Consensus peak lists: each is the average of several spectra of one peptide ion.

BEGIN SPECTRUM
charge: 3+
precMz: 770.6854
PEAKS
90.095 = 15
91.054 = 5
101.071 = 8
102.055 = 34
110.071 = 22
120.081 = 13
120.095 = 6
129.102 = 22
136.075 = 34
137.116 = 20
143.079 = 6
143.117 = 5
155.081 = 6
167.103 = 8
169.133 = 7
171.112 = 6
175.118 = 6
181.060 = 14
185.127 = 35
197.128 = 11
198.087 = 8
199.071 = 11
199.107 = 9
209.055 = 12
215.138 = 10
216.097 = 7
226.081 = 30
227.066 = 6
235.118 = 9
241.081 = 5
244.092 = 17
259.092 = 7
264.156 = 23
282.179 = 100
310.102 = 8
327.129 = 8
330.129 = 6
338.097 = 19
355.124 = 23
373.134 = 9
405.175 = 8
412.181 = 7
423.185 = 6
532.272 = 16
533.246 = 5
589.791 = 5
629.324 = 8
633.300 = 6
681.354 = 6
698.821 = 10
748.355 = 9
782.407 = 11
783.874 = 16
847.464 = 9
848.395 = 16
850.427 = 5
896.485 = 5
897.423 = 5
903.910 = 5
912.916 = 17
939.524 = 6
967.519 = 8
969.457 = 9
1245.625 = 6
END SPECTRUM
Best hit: ENELEEAVMSDR[Label:13C(6)15N(4)]DTGAAAEPR[Label:13C(6)15N(4)]
Match probability: 0.99
Elemental formula: C79[13C]12H148N20[15N]8O39S
Bonds covered: 15 of 20
Protein match: Translation initiation factor IF-2 (infB, P0A705)
Species: Escherichia coli
Interpreted peaks:
- 185.13: y1
- 282.18: y2
- 681.35: y7
- 782.41: y8
- 897.42: y9
- 532.27: y10(2+)
- 589.79: y11(2+)
- 633.30: y12(2+)
- 698.82: y13(2+)
- 748.36: y14(2+)
- 783.87: y15(2+)
- 848.40: y16(2+)
- 912.92: y17(2+)
- 969.46: y18(2+)
- 244.09: b2
- 373.13: b3
- 903.91: y17-H2O(2+)
- 226.08: b2-H2O
- 227.07: b2-NH3
- 355.12: b3-H2O
- 102.06: a1
- 216.10: a2
- 143.08: int AA
- 143.12: int AV-CO
- 171.11: int AV
- 241.08: int EE-H2O
- 259.09: int EE
- 330.13: int EEA

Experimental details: Species: Escherichia coli. Ion dissociation was performed by HCD.